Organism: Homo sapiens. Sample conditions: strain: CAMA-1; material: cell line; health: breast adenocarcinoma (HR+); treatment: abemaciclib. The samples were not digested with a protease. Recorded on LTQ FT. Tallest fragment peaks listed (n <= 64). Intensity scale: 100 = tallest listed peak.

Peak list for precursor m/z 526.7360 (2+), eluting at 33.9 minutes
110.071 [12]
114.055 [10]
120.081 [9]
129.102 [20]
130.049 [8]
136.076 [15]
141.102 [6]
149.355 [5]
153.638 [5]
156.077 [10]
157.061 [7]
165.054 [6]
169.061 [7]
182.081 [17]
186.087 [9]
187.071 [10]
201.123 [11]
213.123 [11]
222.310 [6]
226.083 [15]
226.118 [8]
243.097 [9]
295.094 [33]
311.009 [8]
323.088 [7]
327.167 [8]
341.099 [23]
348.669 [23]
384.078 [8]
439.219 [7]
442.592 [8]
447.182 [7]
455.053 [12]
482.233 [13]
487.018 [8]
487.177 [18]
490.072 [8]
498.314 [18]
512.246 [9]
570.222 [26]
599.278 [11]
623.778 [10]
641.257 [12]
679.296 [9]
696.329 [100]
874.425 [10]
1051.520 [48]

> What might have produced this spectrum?
(+42.01)-AENPSLENH
Certainty: 0.99
Lower-ranked matches: n/a

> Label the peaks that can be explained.
156.077 is y1, 512.246 is y4, 599.278 is y5, 696.329 is y6, 348.669 is y6++, 114.055 is b1, 243.097 is b2, 110.071 is imm. H

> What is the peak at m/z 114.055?
Assignment for m/z 114.055: b1, i.e. the first residue (A), charge 1+.

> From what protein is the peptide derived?
Importin subunit alpha-4 (KPNA3, O00505), residues 2 to 10.

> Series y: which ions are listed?
y1, y4, y5 and y6.

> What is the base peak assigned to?
m/z 696.329 is y6: the last 6 residues (PSLENH), charge 1+.